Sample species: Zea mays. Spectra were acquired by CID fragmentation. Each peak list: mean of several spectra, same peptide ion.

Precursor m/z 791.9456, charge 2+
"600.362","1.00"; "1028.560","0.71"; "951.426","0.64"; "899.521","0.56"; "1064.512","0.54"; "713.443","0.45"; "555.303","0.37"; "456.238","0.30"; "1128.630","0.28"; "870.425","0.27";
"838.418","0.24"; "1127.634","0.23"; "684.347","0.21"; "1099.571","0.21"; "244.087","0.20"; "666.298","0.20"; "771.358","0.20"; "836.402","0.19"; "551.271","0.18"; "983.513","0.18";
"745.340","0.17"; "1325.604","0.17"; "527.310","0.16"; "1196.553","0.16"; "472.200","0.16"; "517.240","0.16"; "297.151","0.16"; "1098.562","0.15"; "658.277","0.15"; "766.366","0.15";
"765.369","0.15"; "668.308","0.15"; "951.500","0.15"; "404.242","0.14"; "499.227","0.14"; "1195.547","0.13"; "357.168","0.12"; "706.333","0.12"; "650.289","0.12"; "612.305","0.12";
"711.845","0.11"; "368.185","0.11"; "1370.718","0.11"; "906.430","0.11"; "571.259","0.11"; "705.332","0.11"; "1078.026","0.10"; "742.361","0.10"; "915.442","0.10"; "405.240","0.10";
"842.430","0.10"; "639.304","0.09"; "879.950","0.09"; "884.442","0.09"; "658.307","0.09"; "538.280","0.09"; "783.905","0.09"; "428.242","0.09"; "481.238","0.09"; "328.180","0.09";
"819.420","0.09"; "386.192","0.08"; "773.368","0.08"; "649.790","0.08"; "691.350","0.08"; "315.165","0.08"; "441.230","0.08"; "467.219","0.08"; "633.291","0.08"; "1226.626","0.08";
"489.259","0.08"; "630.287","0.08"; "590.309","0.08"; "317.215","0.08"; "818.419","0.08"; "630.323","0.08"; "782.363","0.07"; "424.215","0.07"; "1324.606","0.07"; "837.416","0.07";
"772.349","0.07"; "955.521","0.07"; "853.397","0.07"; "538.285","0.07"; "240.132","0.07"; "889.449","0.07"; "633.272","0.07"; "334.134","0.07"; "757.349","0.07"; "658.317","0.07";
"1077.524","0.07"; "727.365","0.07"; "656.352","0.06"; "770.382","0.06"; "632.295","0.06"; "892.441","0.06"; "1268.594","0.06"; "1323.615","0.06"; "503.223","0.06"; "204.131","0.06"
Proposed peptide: LVDQVEWLPVSLGK
Confidence: 0.99
Elemental formula: C74H119N17O21
Share of listed intensity explained: 40%
Cleavages seen: 10 of 13
Order not fixed by the main ion series: L1-V2, P9-V10, G13-K14
Assigned peaks:
204.13 → y_2
317.22 → y_3
328.18 → b_3
357.17 → internal QVE
404.24 → y_4
428.24 → a_4
456.24 → b_4
472.20 → internal DQVE
527.31 → a_5
538.29 → b_5-NH3
555.30 → b_5
600.36 → y_6
656.35 → a_6
684.35 → b_6
713.44 → y_7
842.43 → a_7
853.40 → b_7-NH3
870.43 → b_7
899.52 → y_8
955.52 → a_8
983.51 → b_8
1028.56 → y_9
1127.63 → y_10
1128.63 → y_10 M+1
1370.72 → y_12